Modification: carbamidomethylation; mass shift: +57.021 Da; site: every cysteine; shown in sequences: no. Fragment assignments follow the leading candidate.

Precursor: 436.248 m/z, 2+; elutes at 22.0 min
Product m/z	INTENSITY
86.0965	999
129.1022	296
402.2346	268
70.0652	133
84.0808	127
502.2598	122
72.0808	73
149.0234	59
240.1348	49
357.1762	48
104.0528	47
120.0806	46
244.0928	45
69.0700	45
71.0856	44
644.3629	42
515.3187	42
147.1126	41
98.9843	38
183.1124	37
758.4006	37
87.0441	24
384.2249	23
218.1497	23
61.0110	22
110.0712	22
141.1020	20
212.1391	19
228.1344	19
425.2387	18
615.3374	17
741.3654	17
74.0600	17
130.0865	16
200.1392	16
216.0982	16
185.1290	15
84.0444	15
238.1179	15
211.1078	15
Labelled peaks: 147.1126 [y1+] | 218.1497 [y2+] | 402.2346 [y4+] | 515.3187 [y5+] | 644.3629 [y6+] | 758.4006 [y7+] | 228.1344 [b2+] | 357.1762 [b3+] | 129.1022 [y1-H2O+] | 130.0865 [y1-NH3+] | 384.2249 [y4-H2O+] | 211.1078 [b2-NH3+] | 200.1392 [a2+] | 216.0982 [int(NE-CO)] | 244.0928 [int(NE)] | 70.0652 [immonium P] | 84.0444 [immonium E-H2O] | 84.0808 [immonium K-NH3] | 86.0965 [immonium L/I]
Potential peptides:
- INELPSAK | 99%
Modified residues: none
Formula: C38H66N10O13
Matched intensity: 74%
Bonds covered: 6 of 7
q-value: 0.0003
Species: Helicobacter pylori
Neutral mass: 870.481 Da
Residues whose order the peaks leave open: P5-S6

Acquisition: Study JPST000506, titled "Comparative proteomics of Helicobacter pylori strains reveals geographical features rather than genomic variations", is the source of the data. Recorded for this sample: organism: Helicobacter pylori. The protein sample was treated with trypsin for digestion.